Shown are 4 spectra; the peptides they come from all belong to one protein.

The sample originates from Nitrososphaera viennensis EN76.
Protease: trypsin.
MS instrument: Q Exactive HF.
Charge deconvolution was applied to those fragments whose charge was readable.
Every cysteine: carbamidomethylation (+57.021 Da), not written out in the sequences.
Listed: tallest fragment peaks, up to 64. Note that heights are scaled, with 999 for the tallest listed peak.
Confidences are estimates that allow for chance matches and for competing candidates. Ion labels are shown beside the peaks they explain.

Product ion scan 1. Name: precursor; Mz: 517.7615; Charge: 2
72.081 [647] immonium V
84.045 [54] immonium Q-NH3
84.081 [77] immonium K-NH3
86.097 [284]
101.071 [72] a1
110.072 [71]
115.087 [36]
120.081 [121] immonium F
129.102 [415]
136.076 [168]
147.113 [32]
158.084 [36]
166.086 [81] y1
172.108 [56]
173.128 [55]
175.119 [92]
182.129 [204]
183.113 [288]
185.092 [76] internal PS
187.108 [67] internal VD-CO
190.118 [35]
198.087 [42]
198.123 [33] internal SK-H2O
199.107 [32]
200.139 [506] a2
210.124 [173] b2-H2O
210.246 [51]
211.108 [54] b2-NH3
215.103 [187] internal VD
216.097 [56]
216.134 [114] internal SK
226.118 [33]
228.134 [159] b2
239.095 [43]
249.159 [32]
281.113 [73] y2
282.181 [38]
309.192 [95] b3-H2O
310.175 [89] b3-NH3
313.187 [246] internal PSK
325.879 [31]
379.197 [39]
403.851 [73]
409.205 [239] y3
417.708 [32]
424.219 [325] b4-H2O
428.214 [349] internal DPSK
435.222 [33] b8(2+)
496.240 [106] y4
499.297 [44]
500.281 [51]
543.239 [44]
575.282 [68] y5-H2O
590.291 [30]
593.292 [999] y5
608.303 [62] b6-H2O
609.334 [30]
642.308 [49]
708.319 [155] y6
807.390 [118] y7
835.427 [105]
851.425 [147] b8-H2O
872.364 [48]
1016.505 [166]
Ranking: {"QVVDPSKDF": "99%"}

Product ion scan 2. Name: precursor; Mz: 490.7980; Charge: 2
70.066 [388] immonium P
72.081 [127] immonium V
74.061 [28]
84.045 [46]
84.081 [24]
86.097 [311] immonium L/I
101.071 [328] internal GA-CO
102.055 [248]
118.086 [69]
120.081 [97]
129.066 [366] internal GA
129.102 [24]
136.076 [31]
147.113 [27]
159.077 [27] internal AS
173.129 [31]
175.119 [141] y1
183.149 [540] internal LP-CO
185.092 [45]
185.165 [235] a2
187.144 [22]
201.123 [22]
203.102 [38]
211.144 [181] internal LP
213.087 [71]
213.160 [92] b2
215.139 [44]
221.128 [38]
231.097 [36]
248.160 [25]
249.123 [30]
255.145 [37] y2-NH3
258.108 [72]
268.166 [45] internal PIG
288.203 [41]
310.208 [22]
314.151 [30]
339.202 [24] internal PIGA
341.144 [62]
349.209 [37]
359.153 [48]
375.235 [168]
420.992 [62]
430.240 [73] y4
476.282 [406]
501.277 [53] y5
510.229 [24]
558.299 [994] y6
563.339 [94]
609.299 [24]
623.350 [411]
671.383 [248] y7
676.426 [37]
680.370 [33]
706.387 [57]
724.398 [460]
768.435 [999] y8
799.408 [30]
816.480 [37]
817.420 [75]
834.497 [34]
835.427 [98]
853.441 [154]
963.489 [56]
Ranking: {"VLPIGASAPR": "99%"}

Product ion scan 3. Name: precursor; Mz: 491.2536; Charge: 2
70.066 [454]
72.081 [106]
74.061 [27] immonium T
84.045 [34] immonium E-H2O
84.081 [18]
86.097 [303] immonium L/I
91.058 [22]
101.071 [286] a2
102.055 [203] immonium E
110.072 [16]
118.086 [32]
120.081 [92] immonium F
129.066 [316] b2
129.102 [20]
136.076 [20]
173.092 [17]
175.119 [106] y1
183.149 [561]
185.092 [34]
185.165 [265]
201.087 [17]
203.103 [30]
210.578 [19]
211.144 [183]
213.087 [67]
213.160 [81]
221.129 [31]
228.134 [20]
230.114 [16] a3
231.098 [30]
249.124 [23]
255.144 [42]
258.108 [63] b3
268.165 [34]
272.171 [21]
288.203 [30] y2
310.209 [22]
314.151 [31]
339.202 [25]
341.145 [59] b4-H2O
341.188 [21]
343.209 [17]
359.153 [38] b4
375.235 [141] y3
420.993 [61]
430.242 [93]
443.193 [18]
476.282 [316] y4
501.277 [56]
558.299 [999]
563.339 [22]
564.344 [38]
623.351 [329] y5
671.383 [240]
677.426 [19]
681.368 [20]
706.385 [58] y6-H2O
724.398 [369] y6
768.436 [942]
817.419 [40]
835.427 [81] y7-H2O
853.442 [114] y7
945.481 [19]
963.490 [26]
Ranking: {"GAETFTSIR": "99%"}

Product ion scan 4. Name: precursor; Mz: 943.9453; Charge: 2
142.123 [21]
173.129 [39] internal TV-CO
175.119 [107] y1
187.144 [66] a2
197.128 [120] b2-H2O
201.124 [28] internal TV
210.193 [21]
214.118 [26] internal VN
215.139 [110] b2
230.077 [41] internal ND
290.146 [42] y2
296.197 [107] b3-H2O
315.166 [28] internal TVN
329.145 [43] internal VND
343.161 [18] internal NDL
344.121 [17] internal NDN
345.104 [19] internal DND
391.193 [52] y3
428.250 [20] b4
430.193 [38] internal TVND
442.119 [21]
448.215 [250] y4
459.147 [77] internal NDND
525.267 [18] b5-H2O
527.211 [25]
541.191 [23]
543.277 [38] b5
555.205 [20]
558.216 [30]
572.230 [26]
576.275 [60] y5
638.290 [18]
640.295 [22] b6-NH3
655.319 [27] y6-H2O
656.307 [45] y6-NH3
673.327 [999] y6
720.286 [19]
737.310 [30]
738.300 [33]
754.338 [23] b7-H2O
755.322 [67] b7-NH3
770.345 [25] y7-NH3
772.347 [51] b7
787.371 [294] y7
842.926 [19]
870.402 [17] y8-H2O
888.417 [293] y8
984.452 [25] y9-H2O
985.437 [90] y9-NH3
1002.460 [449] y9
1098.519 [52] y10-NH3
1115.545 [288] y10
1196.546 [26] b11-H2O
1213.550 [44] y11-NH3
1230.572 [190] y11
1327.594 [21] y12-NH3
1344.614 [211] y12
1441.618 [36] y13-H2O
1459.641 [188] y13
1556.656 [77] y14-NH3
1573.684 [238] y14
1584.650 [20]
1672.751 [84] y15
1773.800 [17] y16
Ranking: {"ITVNDNDLNTNPQGTDR": "99%"}

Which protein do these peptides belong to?
Uncharacterized protein (NVIE_016740, A0A060HS03).

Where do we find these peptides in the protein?
GAETFTSIR (445-453), ITVNDNDLNTNPQGTDR (851-867), QVVDPSKDF (1068-1076), VLPIGASAPR (1079-1088).

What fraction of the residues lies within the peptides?
The protein has 1202 residues and they cover 45 of them (4%).